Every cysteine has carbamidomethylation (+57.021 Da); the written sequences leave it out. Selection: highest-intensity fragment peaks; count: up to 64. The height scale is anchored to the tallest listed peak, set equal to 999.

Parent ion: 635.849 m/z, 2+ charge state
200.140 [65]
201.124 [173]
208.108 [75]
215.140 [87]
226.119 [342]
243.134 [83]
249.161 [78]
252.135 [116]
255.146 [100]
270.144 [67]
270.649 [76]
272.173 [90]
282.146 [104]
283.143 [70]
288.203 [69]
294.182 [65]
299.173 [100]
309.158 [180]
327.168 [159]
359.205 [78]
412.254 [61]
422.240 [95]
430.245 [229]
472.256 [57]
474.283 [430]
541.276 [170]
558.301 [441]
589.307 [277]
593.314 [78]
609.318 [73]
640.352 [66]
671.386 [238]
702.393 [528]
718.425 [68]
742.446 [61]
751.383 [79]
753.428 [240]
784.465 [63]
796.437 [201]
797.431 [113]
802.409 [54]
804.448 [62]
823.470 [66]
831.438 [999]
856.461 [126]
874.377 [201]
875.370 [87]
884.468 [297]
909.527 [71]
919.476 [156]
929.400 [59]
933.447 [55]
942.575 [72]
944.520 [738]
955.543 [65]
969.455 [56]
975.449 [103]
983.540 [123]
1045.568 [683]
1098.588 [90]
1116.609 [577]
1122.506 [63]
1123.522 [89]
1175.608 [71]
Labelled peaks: y2+ 288.203, y3+ 474.283, y4+ 589.307, y5+ 702.393, y6+ 831.438, y7+ 944.520, y8+ 1045.568, y9+ 1116.609, b3+ 226.119, b4+ 327.168, y9-H2O+ 1098.588, b3-H2O+ 208.108, b4-H2O+ 309.158, b5-H2O+ 422.240, a4+ 299.173, internal TL 215.140, internal LE 243.134, internal PAT-H2O 252.135, internal PAT 270.144
Candidates:
1. GPATLEIDWIR | 0.99
Modifications: none
Molecular formula: C58H91N15O17
Monoisotopic mass: 1269.6717 Da
Matched intensity: 53%
Backbone bonds with an ion: 8 of 10
Source protein: Uncharacterized protein LOC113516635 isoform X1 (LOC113516635, A0A6J1WNV4)
Position in protein: 198-208
Taxon: Galleria mellonella
Order taken from the database: G1-P2, I10-R11

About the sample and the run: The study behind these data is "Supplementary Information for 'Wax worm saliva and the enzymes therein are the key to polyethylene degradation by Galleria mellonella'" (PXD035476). Material from Galleria mellonella was analysed. Conditions of this sample: material: saliva; time: larva; medium: beeswax. The protease used was trypsin. Instrument used: Q Exactive HF.